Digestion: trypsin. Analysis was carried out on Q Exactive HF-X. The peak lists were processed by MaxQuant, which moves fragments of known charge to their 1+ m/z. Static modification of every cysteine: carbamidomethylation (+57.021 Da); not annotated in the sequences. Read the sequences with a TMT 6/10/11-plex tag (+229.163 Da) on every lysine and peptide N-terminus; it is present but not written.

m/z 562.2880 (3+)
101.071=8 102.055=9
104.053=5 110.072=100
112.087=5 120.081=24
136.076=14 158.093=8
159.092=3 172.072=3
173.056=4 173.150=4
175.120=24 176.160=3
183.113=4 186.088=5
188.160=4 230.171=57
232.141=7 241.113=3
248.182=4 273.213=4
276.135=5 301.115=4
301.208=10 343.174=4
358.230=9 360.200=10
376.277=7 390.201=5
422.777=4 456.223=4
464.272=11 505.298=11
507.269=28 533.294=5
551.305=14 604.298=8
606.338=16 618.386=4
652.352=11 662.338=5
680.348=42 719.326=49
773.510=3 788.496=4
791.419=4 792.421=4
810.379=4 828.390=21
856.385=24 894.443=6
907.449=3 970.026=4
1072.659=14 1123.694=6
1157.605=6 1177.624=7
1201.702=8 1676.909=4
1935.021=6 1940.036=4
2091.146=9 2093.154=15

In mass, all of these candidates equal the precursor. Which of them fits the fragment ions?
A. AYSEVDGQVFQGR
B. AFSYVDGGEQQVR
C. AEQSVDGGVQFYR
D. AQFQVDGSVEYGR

A
Matched b and y ions: 11 for A, 2 for B, 2 for C and 3 for D.

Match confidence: 0.99
Marked peaks: 175.120 -> y1 | 232.141 -> y2 | 360.200 -> y3 | 507.269 -> y4 | 606.338 -> y5 | 791.419 -> y7 | 301.208 -> b1 | 464.272 -> b2 | 551.305 -> b3 | 680.348 -> b4 | 894.443 -> b6 | 158.093 -> y1-NH3 | 343.174 -> y3-NH3 | 533.294 -> b3-H2O | 662.338 -> b4-H2O | 273.213 -> a1 | 652.352 -> a4 | 301.115 -> internal-DGQ | 101.071 -> imm. Q | 102.055 -> imm. E | 112.087 -> imm. R-NH3 | 120.081 -> imm. F | 136.076 -> imm. Y | 230.171 -> whole tag